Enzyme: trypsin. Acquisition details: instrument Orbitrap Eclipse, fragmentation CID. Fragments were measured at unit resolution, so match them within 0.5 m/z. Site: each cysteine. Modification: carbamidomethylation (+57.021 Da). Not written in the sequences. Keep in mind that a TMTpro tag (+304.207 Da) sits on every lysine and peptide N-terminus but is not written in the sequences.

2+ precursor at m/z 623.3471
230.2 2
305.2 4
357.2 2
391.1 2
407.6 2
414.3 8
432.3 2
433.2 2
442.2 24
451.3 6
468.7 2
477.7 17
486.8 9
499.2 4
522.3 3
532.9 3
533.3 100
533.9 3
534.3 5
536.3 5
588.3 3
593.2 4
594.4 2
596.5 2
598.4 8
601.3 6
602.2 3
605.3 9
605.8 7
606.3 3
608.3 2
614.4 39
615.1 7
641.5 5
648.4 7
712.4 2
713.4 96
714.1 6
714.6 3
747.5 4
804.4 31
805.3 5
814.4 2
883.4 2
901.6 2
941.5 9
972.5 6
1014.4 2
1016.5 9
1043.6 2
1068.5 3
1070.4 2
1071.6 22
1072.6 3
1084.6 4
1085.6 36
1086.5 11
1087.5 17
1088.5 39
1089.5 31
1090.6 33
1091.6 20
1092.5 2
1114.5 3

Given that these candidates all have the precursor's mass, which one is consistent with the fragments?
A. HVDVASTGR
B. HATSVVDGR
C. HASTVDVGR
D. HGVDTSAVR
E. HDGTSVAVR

It is D, HGVDTSAVR. Number of matched b and y ions: 5 for A, 6 for B, 5 for C, 18 for D and 9 for E.

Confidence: confident, 99%
Fragment matches:
mz,ion
442.2,b1
477.7,b7-H2O(2+)
486.8,b7(2+)
499.2,b2
533.3,y5
598.4,b3
614.4,precursor-H2O(2+)
648.4,y6
713.4,b4
747.5,y7
804.4,y8
805.3,y8+i
814.4,b5
901.6,b6
972.5,b7
1071.6,b8
1072.6,b8+i